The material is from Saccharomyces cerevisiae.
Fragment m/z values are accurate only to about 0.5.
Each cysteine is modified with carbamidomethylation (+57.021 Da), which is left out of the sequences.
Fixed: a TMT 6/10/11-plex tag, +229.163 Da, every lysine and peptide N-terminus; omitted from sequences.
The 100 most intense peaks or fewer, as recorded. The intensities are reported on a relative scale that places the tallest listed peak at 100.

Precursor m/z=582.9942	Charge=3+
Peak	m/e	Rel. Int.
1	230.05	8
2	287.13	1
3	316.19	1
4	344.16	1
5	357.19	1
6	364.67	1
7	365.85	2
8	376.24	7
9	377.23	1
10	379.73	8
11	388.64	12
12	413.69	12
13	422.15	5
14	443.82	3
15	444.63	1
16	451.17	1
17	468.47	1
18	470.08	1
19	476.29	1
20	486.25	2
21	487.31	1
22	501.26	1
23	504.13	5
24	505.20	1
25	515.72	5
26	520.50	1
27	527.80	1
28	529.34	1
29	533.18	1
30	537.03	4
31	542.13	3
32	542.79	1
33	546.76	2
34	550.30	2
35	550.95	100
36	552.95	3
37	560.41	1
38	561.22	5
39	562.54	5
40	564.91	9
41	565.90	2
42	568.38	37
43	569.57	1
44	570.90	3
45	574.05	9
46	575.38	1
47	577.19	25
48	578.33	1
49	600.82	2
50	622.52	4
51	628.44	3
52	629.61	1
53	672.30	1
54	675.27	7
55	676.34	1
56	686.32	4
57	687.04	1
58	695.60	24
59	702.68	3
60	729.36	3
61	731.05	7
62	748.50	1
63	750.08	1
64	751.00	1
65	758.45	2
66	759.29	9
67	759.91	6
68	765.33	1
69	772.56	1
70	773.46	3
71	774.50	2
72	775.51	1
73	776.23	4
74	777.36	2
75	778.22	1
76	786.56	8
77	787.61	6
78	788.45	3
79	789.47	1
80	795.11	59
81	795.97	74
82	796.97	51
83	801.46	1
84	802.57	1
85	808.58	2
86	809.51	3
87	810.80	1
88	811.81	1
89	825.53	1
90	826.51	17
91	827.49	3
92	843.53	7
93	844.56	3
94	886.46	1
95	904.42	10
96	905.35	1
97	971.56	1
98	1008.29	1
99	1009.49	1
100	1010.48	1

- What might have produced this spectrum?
    GGCGNTQPTIRK (0.99)

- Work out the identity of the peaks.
  376.24,y1
377.23,y1+i
379.73,b6-H2O²⁺
388.64,b6²⁺
443.82,b7-H2O²⁺
504.13,b3
505.20,b3+i
537.03,y7²⁺
561.22,b4
577.19,prec-H2O³⁺
622.52,y9²⁺
628.44,y3-NH3
629.61,y3-NH3+i
675.27,b5
676.34,b5+i
686.32,b11²⁺
731.05,y11²⁺
759.29,b6-NH3
776.23,b6
777.36,b6+i
826.51,y5-NH3
827.49,y5-NH3+i
843.53,y5
844.56,y5+i
904.42,b7
905.35,b7+i

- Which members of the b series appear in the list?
  b3, b4, b5, b6, b7 and b11.

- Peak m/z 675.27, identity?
  The signal at m/z 675.27 is annotated b5: the first 5 residues (GGCGN), charge 1+.